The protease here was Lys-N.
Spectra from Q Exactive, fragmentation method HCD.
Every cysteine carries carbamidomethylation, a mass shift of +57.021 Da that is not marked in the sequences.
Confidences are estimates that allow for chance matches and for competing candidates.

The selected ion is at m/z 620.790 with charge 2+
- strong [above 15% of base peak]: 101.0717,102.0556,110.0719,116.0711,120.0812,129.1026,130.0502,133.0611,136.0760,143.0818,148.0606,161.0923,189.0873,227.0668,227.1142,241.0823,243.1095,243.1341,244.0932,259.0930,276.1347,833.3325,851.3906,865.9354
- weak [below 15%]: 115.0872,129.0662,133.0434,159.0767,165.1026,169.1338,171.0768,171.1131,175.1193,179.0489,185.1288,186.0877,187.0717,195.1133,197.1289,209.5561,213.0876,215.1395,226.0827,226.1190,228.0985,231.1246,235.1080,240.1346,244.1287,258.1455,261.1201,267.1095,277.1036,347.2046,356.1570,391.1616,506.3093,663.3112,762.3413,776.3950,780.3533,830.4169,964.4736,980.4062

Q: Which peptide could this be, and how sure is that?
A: STGQDKYALEE
Reliability: confident

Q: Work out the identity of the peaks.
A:
m/z 259.0930: y(2)-H2O+
m/z 148.0606: y(1)+
m/z 102.0556: E immonium
m/z 161.0923: a(2)+
m/z 130.0502: y(1)-H2O+
m/z 189.0873: b(2)+
m/z 136.0760: Y immonium
m/z 101.0717: Q immonium
m/z 851.3906: b(8)+
m/z 171.0768: b(2)-H2O+
m/z 964.4736: b(9)+
m/z 277.1036: y(2)+
m/z 356.1570: b(4)-H2O+
m/z 228.0985: b(3)-H2O+
m/z 780.3533: b(7)+
m/z 762.3413: b(7)-H2O+

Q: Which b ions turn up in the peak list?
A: b2, b7, b8 and b9.